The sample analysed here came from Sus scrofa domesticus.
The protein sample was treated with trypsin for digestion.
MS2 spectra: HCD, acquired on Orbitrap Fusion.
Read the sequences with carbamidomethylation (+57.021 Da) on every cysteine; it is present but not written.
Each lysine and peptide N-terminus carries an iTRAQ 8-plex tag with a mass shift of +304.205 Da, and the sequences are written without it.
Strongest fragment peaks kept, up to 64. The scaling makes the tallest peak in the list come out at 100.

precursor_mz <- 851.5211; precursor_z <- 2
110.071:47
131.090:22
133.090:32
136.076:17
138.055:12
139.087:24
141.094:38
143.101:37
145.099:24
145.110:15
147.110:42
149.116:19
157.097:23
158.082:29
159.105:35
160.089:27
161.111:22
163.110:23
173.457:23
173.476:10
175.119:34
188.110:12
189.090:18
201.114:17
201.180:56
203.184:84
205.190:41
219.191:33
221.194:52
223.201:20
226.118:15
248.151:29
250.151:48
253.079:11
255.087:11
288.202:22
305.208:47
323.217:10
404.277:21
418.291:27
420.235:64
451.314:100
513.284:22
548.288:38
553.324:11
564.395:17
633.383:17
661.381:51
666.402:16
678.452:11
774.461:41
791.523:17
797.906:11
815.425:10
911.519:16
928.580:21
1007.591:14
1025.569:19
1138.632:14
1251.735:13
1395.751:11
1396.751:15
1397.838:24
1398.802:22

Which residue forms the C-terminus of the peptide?
It is lysine (K).

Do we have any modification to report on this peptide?
No, nothing to report.

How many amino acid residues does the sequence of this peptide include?
9 amino acid residues.

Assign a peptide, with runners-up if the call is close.
1. DQLIHNLLK (prob. 99%)

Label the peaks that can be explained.
451.314 is y1, 564.395 is y2, 791.523 is y4, 928.580 is y5, 420.235 is b1, 548.288 is b2, 661.381 is b3, 774.461 is b4, 911.519 is b5, 1025.569 is b6, 513.284 is b6^2, 1138.632 is b7, 1251.735 is b8, 633.383 is a3, 110.071 is immonium H, 305.208 is tag ion

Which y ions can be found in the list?
y1, y2, y4 and y5.

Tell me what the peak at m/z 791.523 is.
That peak, m/z 791.523, is y4: the last 4 residues (NLLK), charge 1+.

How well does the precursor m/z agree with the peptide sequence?
m/z (calc) = 851.5272; error = -7.2 ppm.